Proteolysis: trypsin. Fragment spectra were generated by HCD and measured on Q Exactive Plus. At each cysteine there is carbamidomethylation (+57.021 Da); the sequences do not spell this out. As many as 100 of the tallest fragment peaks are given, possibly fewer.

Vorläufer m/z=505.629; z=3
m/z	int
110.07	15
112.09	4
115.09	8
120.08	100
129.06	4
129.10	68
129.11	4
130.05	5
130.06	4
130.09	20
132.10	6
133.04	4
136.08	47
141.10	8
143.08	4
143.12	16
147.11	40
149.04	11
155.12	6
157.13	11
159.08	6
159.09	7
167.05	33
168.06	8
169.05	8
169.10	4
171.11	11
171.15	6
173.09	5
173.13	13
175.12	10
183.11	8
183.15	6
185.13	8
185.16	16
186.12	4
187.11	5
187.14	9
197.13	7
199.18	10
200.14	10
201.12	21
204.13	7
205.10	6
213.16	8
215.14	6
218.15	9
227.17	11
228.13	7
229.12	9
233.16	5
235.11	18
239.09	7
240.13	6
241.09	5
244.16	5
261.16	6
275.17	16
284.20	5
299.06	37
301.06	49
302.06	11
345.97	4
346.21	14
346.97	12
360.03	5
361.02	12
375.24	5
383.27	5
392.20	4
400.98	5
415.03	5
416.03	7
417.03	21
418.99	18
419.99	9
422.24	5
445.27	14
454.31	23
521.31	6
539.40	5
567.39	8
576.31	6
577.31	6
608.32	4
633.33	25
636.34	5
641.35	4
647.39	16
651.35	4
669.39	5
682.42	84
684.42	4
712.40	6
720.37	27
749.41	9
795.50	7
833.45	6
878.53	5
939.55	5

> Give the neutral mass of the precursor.
M = (m/z − 1.00728) × 3 = 1513.865 Da.

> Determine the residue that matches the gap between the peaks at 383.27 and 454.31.
The gap amounts to 71.04; the matching residue is alanine (A) at residue mass 71.04.

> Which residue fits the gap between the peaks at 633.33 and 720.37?
Gap of 87.04 observed, consistent with residue mass 87.03 for serine (S).

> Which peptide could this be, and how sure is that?
RLIALDLSGMVAGAK (confidence 0.99)

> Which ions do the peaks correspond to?
* 147.11 = y1
* 218.15 = y2
* 275.17 = y3
* 346.21 = y4
* 445.27 = y5
* 576.31 = y6
* 633.33 = y7
* 720.37 = y8
* 833.45 = y9
* 383.27 = b3
* 454.31 = b4
* 567.39 = b5
* 284.20 = b5 2+
* 682.42 = b6
* 795.50 = b7
* 939.55 = b9
* 129.10 = y1-H2O
* 130.09 = y1-NH3
* 200.14 = y2-H2O
* 201.12 = y2-NH3
* 129.11 = a1
* 539.40 = a5
* 228.13 = internal VAG
* 112.09 = imm(R-NH3)